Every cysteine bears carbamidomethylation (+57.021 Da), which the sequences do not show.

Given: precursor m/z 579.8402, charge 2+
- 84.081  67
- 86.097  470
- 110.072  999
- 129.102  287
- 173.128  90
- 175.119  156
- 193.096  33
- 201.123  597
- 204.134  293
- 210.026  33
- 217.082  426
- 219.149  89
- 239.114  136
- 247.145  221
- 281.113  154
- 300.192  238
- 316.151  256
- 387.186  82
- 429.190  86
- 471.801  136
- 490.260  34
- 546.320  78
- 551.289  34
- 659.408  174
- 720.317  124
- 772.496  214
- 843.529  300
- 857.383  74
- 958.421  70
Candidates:
- TDVALLKVDGK (99%)
Mods: none; Formula: C51H91N13O17; Calculated mass: 1157.6656 Da; Intensity explained: 47%; Bond coverage: 6 of 10; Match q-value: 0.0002; Source protein: Probable periplasmic serine endoprotease DegP-like (Pput_4291, A5W8F5); Taxon: Pseudomonas putida; Neutral mass: 1157.666 Da; Stretches of unproven order: T1-D2, K7-D9, G10-K11
Ion assignments:
- 84.081  67 [Imm-K-NH3]
- 86.097  470 [Imm-L/I]
- 110.072  999 [unknown]
- 129.102  287 [y1-H2O]
- 173.128  90 [unknown]
- 175.119  156 [unknown]
- 193.096  33 [unknown]
- 201.123  597 [unknown]
- 204.134  293 [y2]
- 210.026  33 [unknown]
- 217.082  426 [b2]
- 219.149  89 [unknown]
- 239.114  136 [unknown]
- 247.145  221 [unknown]
- 281.113  154 [unknown]
- 300.192  238 [unknown]
- 316.151  256 [b3]
- 387.186  82 [b4]
- 429.190  86 [unknown]
- 471.801  136 [y9++]
- 490.260  34 [unknown]
- 546.320  78 [y5]
- 551.289  34 [unknown]
- 659.408  174 [y6]
- 720.317  124 [unknown]
- 772.496  214 [y7]
- 843.529  300 [y8]
- 857.383  74 [unknown]
- 958.421  70 [unknown]
Apparently also in the isolation window: HTAQILLTHDDLSDR [z=3] - 175.119 is y1, 239.114 is b2, 490.260 is y4, 551.289 is b5, 720.317 is y6, 958.421 is y8

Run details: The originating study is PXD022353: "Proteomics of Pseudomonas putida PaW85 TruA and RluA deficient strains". Species of origin: Pseudomonas putida KT2440. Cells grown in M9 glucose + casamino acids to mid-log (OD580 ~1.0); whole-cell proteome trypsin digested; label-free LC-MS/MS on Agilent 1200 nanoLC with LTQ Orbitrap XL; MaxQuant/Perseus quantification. Experimental condition: strain: PaW85 (KT2440 isogenic); material: whole cells; genotype: rluA deletion; medium: M9 glucose + casamino acids; time: mid-log phase. Digested with trypsin. The spectra were recorded on LTQ Orbitrap XL.